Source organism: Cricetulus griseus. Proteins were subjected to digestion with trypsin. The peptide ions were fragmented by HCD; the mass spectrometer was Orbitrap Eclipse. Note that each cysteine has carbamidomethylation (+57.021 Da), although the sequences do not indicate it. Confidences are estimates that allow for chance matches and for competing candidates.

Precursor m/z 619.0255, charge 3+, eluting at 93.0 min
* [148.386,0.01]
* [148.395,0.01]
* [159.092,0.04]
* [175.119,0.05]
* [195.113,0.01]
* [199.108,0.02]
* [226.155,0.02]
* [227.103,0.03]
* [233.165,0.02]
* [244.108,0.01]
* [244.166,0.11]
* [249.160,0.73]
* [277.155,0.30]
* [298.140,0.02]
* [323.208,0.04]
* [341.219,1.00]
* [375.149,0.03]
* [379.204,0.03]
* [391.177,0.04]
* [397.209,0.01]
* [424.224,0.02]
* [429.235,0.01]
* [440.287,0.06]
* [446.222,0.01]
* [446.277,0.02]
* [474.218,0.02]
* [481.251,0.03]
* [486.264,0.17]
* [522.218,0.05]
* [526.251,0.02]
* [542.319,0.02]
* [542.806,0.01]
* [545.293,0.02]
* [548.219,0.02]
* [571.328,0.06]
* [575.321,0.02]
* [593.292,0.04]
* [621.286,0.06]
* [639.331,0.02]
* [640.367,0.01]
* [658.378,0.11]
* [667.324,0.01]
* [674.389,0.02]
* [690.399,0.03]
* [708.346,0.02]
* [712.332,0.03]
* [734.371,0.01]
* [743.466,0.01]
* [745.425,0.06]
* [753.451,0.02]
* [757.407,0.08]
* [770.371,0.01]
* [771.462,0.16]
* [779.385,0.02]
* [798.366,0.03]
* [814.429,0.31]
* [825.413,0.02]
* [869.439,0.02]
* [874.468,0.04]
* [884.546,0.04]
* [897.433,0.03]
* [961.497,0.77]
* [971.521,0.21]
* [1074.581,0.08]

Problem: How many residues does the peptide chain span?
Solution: It has 16 residues.

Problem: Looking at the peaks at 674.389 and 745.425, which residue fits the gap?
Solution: The spacing of 71.036 matches alanine (A), whose residue mass is 71.037.

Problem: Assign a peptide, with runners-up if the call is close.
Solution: TKTDVLILPEAVEWIK, very high, 99%

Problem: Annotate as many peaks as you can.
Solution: 446.277 y3, 575.321 y4, 674.389 y5, 745.425 y6, 874.468 y7, 971.521 y8, 486.264 y8^2, 542.806 y9^2, 446.222 b4, 545.293 b5, 658.378 b6, 771.462 b7, 884.546 b8, 640.367 b6-H2O, 753.451 b7-H2O, 743.466 a7, 159.092 immonium W
Likely interfering peptide: YLFGWMVPPK (2+), giving 244.166 y2, 277.155 b2, 341.219 y3, 424.224 b3, 440.287 y4, 571.328 y5, 667.324 b5, 757.407 y6, 798.366 b6, 814.429 y7, 897.433 b7, 961.497 y8, 1074.581 y9